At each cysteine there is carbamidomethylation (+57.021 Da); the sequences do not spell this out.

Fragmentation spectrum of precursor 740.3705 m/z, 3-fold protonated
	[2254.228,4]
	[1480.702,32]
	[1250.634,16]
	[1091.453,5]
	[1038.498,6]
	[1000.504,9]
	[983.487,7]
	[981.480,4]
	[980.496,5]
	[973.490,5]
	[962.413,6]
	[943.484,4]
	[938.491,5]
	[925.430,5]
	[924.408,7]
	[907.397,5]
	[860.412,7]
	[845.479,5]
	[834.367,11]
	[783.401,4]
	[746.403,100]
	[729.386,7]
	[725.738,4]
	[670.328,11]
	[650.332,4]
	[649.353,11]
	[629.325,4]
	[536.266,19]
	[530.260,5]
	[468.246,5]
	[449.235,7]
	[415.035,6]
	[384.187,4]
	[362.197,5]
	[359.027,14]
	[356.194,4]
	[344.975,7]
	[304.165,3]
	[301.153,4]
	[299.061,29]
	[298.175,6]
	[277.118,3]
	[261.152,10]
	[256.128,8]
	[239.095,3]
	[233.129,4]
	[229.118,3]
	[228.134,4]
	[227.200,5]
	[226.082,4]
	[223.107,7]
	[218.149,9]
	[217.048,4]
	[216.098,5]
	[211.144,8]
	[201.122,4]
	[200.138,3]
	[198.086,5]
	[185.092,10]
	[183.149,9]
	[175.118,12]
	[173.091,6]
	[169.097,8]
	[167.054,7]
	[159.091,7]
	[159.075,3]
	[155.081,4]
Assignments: y2+ +NK at 261.152, y3+ +T at 362.197, y4+ +S at 449.235, y5+ +S at 536.266, y6+ +L at 649.353, y7+ +P at 746.403, y8+ +V at 845.479, y19++ at 973.490, b2+ +AT at 173.091, b6+ at 530.260, b7+ +V at 629.325, b10+ +SNL at 943.484, b11+ +G at 1000.504, y7-NH3+ at 729.386, b2-H2O+ at 155.081, b3-H2O+ at 256.128, b5-H2O+ at 384.187, b11-NH3+ at 983.487, internal-PLS at 298.175, internal-VSN at 301.153, internal-GAQV at 356.194
ID: ATTGAQVSNLGMENVPLSSTNK (confidence 99%)
PTMs: none; Chemical formula: C91H155N27O35S; Mass error: -0.1 ppm; Explained intensity: 41%; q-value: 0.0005; Order not shown by the fragments: A1-T2, G4-Q6, S8-L10, M12-N14, N21-K22

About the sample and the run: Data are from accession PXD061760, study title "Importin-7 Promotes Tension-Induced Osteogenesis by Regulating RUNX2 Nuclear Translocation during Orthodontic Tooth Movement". In terms of species, the sample is from Rattus norvegicus. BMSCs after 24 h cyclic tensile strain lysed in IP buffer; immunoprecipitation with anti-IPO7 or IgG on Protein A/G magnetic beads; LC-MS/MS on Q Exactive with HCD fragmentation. Cleaved with trypsin. The instrument used was Q Exactive. Peaks come from MaxQuant's processed lists, in which most multiply charged fragments are given as 1+.